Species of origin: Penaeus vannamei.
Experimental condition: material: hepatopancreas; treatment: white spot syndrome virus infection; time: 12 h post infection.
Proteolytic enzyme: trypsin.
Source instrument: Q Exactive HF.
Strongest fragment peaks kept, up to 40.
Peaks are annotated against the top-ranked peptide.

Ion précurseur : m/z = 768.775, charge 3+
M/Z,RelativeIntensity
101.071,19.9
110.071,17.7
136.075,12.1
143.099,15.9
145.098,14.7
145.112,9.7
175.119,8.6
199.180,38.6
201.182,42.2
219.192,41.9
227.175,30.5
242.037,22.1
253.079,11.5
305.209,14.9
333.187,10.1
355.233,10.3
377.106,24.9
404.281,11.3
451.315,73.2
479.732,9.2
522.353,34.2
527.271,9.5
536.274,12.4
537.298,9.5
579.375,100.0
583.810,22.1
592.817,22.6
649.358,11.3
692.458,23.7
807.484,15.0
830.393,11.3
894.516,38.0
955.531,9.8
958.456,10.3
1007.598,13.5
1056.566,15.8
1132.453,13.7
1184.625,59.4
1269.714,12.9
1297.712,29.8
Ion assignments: immonium Q = 101.071; a2 = 199.180; b2 = 227.175; b3 = 355.233; y1 = 451.315; y2 = 522.353; y3 = 579.375; b10-H2O 2+ = 583.810; b10 2+ = 592.817; b11 2+ = 649.358; y4 = 692.458; y5 = 807.484; y6 = 894.516; y7 = 1007.598; b9 = 1056.566; b10 = 1184.625; a11 = 1269.714; b11 = 1297.712
Proposed peptide: ILQSIRDETQIISDLGAK(+304.21) - 0.99
PTMs: an iTRAQ 8-plex tag on K18
Monoisotopic mass: 2303.3003 Da
Explained intensity: 62%
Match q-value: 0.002
From protein: Dolichyl-diphosphooligosaccharide--protein glycosyltransferase subunit 1 (C7M84_024980, A0A3R7MHH3)
Protein positions: 511-528
Organism: Penaeus vannamei